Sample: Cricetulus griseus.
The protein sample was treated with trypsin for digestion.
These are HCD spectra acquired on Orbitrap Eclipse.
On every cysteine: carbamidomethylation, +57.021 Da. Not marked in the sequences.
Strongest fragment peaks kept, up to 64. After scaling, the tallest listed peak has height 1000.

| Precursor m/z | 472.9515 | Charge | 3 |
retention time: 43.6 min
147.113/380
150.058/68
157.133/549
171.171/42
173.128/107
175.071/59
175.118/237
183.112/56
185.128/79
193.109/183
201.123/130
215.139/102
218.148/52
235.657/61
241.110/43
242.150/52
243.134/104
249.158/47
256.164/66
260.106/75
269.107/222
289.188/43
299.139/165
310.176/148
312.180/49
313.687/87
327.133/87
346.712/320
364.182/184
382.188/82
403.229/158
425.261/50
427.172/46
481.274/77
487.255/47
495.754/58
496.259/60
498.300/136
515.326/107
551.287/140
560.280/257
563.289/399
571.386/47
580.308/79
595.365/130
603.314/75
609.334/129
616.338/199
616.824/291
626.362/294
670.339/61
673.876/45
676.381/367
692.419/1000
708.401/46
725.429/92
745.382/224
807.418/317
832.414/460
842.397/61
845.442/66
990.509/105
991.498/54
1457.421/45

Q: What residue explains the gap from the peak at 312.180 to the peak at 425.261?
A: Gap 113.081: leucine or isoleucine (L/I), residue mass 113.084.

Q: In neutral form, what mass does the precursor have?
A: Mass (neutral) 1415.833 Da, computed as (m/z − 1.00728) × 3.

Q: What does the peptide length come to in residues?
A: It has 12 residues.

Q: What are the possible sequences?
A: KQLQQVPGLLHR
Certainty: confident, 99%

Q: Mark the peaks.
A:
175.118  y1
312.180  y2
425.261  y3
595.365  y5
692.419  y6
346.712  y6²⁺
498.300  b4
626.362  b5
313.687  b5²⁺
725.429  b6
481.274  b4-NH3
609.334  b5-NH3
708.401  b6-NH3
403.229  b7-NH3²⁺